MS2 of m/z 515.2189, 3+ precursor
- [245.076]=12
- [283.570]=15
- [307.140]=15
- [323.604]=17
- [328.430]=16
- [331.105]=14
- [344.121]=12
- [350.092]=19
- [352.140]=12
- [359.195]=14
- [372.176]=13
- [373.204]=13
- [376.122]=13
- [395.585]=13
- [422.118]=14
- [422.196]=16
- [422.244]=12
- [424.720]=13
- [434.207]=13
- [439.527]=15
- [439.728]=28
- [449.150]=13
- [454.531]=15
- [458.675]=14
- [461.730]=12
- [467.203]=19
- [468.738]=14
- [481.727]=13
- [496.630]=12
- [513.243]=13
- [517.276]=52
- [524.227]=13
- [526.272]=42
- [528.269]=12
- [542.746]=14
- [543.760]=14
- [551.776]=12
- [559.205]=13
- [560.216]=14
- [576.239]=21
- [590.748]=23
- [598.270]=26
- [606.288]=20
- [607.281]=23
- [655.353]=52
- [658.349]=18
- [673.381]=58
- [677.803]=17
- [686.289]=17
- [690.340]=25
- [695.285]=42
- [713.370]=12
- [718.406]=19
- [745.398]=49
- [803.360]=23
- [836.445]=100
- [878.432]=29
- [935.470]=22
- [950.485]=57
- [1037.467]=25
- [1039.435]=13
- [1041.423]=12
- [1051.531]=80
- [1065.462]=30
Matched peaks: 307.140 [y2], 517.276 [y4], 673.381 [y5], 836.445 [y6], 950.485 [y7], 1051.531 [y8], 526.272 [y8++], 606.288 [y9++], 686.289 [y10++], 422.118 [C(cam)C(cam)T internal]
Matches:
1. GDC(cam)C(cam)TNYRPLC(cam)K: 0.99
Intensity explained: 32%
Bond coverage: 8 of 11
Neutral mass: 1542.635 Da
Order not fixed by the main ion series: G1-D2, P9-L10, C11-K12

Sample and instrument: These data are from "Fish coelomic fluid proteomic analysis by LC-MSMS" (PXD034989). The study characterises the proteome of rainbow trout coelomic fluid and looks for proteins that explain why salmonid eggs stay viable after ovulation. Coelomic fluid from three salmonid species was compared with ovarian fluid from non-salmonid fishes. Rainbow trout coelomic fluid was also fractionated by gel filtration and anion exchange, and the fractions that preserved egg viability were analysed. The enzyme used for digestion was trypsin. Analysis was carried out on timsTOF Pro.